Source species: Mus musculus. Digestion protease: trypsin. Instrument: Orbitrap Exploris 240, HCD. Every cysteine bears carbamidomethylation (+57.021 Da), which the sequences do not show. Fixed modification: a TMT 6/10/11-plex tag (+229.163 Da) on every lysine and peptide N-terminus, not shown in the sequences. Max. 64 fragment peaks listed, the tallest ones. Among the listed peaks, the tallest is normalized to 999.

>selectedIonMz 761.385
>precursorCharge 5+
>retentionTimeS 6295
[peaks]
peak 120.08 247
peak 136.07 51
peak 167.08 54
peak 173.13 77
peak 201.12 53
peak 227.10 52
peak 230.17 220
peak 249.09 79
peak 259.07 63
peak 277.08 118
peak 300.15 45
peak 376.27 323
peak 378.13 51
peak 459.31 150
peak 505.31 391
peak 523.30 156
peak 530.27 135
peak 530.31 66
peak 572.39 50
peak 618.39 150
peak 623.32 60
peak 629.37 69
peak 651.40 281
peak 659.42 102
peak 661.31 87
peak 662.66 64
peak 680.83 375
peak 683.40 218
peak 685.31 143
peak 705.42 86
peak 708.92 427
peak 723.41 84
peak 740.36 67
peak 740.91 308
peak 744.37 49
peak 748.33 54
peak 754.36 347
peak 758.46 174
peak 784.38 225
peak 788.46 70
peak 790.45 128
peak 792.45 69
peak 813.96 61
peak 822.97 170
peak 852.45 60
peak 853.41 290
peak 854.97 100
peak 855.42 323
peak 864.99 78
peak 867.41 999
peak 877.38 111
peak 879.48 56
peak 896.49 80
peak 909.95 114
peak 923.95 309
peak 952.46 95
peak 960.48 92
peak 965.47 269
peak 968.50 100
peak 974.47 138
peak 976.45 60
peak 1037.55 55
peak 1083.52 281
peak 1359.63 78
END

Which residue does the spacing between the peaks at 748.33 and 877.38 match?
gap=129.05; residue=glutamate (E); residue mass=129.04

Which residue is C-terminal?
That is lysine (K).

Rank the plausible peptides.
GNEMSEVLRDFPELTM(ox)EVDGKVESIM(ox)K, secure, 99%

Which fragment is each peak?
y1 at 376.27, y2 at 523.30, y4 at 723.41, y5 at 852.45, y8 2+ at 683.40, y9 2+ at 740.91, y10 2+ at 790.45, y11 2+ at 854.97, b3 at 530.27, b4 at 661.31, b5 at 748.33, b6 at 877.38, b7 at 976.45, b9 2+ at 623.32, b10 2+ at 680.83, b11 2+ at 754.36, b13 2+ at 867.41, b14 2+ at 923.95, b15 2+ at 974.47, y2-CH4SO at 459.31, y3-CH4SO at 572.39, y4-CH4SO at 659.42, y5-CH4SO at 788.46, y8-CH4SO 2+ at 651.40, y9-CH4SO 2+ at 708.92, y11-CH4SO 2+ at 822.97, b15-H2O 2+ at 965.47, int SI-CO at 173.13, int SI at 201.12, int PE at 227.10, int TM(ox) at 249.09, int M(ox)E-H2O at 259.07, int M(ox)E at 277.08, int TM(ox)E at 378.13, int DGK at 530.31, int VDGK at 629.37, immonium F at 120.08, intact tag at 230.17

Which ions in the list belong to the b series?
b3, b4, b5, b6, b7, b9, b10, b11, b13, b14 and b15.